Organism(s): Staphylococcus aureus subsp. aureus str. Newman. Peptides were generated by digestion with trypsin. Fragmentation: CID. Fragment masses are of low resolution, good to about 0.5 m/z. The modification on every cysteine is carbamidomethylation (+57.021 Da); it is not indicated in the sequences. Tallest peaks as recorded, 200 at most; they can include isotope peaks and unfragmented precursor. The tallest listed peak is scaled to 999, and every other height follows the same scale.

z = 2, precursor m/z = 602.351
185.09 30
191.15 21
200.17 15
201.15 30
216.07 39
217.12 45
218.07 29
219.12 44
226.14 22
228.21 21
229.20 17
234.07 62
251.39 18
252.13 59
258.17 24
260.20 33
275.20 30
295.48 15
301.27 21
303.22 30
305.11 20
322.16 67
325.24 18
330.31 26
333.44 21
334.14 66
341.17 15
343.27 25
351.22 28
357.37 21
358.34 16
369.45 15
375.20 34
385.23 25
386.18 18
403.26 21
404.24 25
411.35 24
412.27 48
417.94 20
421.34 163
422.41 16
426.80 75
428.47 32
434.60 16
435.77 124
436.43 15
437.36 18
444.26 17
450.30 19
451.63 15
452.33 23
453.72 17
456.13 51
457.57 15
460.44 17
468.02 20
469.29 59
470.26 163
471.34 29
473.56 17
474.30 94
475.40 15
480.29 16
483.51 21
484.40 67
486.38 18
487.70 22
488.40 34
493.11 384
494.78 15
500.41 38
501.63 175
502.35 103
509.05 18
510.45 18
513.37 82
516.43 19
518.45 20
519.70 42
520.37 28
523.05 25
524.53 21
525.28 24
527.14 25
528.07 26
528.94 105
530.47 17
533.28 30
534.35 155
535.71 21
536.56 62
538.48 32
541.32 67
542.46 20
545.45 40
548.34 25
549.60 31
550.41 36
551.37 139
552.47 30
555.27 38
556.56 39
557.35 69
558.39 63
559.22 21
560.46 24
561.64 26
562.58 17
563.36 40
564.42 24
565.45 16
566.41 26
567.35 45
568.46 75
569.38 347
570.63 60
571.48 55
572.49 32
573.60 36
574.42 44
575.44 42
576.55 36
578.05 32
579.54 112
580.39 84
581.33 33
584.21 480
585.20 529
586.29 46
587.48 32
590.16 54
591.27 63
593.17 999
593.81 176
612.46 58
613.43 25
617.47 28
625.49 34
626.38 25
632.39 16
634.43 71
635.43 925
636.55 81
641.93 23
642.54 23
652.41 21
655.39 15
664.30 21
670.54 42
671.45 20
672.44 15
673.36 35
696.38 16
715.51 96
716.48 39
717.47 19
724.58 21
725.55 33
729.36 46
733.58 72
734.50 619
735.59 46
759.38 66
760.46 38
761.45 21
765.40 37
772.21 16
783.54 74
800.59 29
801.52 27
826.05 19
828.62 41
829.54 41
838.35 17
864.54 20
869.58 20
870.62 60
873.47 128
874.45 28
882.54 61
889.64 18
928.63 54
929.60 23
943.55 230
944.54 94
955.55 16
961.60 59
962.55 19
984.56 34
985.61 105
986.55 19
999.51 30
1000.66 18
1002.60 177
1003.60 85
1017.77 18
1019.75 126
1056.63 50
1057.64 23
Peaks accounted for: 185.09 y1, 191.15 a2, 201.15 b2-H2O, 219.12 b2, 322.16 y2, 334.14 b3, 421.34 y3, 422.41 y3+i, 435.77 y7²⁺, 452.33 b4-H2O, 470.26 b4, 471.34 b4+i, 493.11 y8²⁺, 528.94 y9²⁺, 534.35 y4, 551.37 b5-H2O, 552.47 b5-H2O+i, 569.38 b5, 593.17 precursor-H2O²⁺, 617.47 y5-H2O, 635.43 y5, 636.55 y5+i, 652.41 b6-H2O, 734.50 y6, 735.59 y6+i, 783.54 b7, 870.62 y7, 882.54 b8, 985.61 y8, 986.55 y8+i, 1002.60 b9-NH3, 1003.60 b9-NH3+i, 1019.75 b9, 1056.63 y9, 1057.64 y9+i
Sequence: FADK[Label:13C(6)15N(2)]VTIVHR[Label:13C(6)15N(4)] (secure)
PTMs: a heavy SILAC label on K4 and a heavy SILAC label on R10
Calculated monoisotopic mass: 1202.6891 Da
Matched intensity: 44%
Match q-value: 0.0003
From protein: Thioredoxin reductase (trxB, P66010)
Neutral mass: 1202.687 Da
Order not shown by the fragments: none